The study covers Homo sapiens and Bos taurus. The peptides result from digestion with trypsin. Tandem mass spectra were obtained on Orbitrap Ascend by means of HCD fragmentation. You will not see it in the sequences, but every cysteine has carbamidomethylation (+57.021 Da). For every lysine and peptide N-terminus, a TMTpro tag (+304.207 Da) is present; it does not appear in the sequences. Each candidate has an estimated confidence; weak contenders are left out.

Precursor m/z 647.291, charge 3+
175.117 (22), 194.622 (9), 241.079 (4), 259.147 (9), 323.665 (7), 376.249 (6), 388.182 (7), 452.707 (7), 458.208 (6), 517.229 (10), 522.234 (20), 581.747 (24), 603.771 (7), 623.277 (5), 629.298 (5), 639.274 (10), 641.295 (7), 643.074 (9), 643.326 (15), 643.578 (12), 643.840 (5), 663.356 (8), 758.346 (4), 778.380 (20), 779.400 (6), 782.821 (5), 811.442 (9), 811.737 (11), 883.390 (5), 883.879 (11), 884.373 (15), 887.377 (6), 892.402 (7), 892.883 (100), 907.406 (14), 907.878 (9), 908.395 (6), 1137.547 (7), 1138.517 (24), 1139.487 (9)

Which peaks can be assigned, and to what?
y1 (175.117); y3++ (194.622); y4++ (259.147); y5++ (323.665); b1 (376.249); y6++ (388.182); y7++ (452.707); y8++ (517.229); y9++ (581.747); y5-NH3 (629.298); y10++ (639.274); precursor-H2O+++ (641.295); b4 (663.356); y6-NH3 (758.346); b5 (778.380); y13++ (782.821); b13++ (883.390); y7-NH3 (887.377)

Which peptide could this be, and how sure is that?
AGTEDEEEEEEGRR [99%]

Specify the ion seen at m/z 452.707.
Assignment for m/z 452.707: y7++, i.e. the last 7 residues (EEEEGRR), charge 2+.